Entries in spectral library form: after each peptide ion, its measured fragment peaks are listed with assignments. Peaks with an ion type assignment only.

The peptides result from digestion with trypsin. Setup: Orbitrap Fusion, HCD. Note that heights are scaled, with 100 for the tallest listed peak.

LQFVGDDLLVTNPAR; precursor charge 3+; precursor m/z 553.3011
120.0808 ... 74 "immonium F"
173.1280 ... 6 "int(VT-28)"
175.1188 ... 16 "y1"
185.1644 ... 10 "int(LV-28)"
201.1229 ... 13 "int(VT)"
212.1030 ... 6 "int(NP)"
213.1591 ... 7 "int(LV)"
229.1179 ... 5 "int(DL)"
242.1499 ... 20 "b2"
326.1821 ... 9 "y3-17"
343.2085 ... 25 "y3"
389.2177 ... 12 "b3"
440.2226 ... 5 "y4-17"
457.2511 ... 28 "y4"
558.2988 ... 100 "y5"
657.3673 ... 78 "y6"
770.4484 ... 21 "y7"
775.3626 ... 20 "b7"
860.4496 ... 5 "a8"
871.4240 ... 6 "b8-17"
888.4454 ... 13 "b8"
Probability correct: 0.99

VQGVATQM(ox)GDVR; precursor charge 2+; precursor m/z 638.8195
175.1186 ... 13 "y1"
186.0864 ... 6 "int(QG)"
200.1387 ... 7 "a2"
211.1077 ... 30 "b2-17"
228.1342 ... 93 "b2"
257.1614 ... 5 "a3"
268.1287 ... 12 "b3-17"
274.1870 ... 61 "y2"
285.1553 ... 60 "b3"
356.1911 ... 11 "int(QGVA)"
356.2285 ... 19 "a4"
367.1977 ... 11 "b4-17"
384.2251 ... 7 "b4"
411.6913 ... 10 "y7(2+)"
438.2044 ... 6 "y8-18(2+)"
446.2360 ... 7 "y4"
580.2809 ... 20 "y11-18(2+)"
593.2726 ... 10 "y5"
721.3294 ... 17 "y6"
758.3779 ... 21 "y7-64"
822.3768 ... 37 "y7"
829.4163 ... 41 "y8-64"
893.4137 ... 77 "y8"
985.5042 ... 50 "y10-64"
992.4818 ... 11 "y9"
1049.5023 ... 100 "y10"
1160.5397 ... 6 "y11-17"
Probability correct: 0.99

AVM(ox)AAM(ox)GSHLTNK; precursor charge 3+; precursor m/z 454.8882
129.1024 ... 100 "y1-18"
130.0863 ... 33 "y1-17"
143.1179 ... 91 "a2"
147.1130 ... 52 "y1"
171.1133 ... 26 "b2"
173.0917 ... 19 "y3-17(2+)"
261.1556 ... 19 "y2"
318.1501 ... 12 "b3"
487.7404 ... 19 "y9(2+)"
523.2579 ... 24 "y10(2+)"
756.3994 ... 17 "y7"
839.4401 ... 15 "y8-64"
903.4417 ... 12 "y8"
Probability correct: 0.99

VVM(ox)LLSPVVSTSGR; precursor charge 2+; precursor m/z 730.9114
169.1330 ... 4 "int(PV-28)"
171.1491 ... 11 "a2"
173.1284 ... 2 "int(LS-28)"
175.1189 ... 8 "y1"
183.1126 ... 6 "int(LS-18)"
197.1283 ... 3 "int(PV)"
199.1440 ... 11 "b2"
201.1232 ... 12 "int(LS)"
233.1315 ... 15 "int(M(ox)L-28)"
247.1109 ... 6 "int(VM(ox))"
261.1264 ... 20 "int(M(ox)L)"
282.1802 ... 5 "b3-64"
346.1790 ... 63 "b3"
360.1953 ... 7 "int(VM(ox)L)"
374.2105 ... 10 "int(M(ox)LL)"
431.2685 ... 6 "a4"
459.2627 ... 24 "b4"
461.2434 ... 4 "int(M(ox)LLS)"
473.2779 ... 8 "int(VM(ox)LL)"
507.2510 ... 9 "y5"
508.3490 ... 3 "b5-64"
544.3511 ... 3 "a5"
572.3464 ... 6 "b5"
606.3190 ... 5 "y6"
659.3759 ... 4 "b6"
698.9075 ... 3 "precursor-64(2+)"
705.3835 ... 2 "y7"
802.4404 ... 72 "y8"
872.4509 ... 3 "y9-17"
889.4726 ... 100 "y9"
984.5417 ... 4 "y10-18"
1002.5565 ... 40 "y10"
1115.6406 ... 25 "y11"
1198.6726 ... 3 "y12-64"
1262.6737 ... 5 "y12"
Probability correct: 0.99

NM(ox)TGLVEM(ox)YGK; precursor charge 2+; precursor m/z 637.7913
129.1023 ... 44 "y1-18"
136.0755 ... 27 "immonium Y"
147.1126 ... 32 "y1"
187.1075 ... 19 "y2-17"
198.0871 ... 12 "b2-64"
204.1338 ... 20 "y2"
245.0589 ... 26 "b2-17"
262.0853 ... 100 "b2"
367.1969 ... 28 "y3"
514.2313 ... 30 "y4"
571.7647 ... 17 "y10-18(2+)"
643.2746 ... 50 "y5"
678.3476 ... 22 "y6-64"
742.3442 ... 72 "y6"
848.4461 ... 27 "y8-64"
855.4258 ... 33 "y7"
912.4489 ... 66 "y8"
949.5002 ... 48 "y9-64"
1013.4960 ... 73 "y9"
Probability correct: 0.99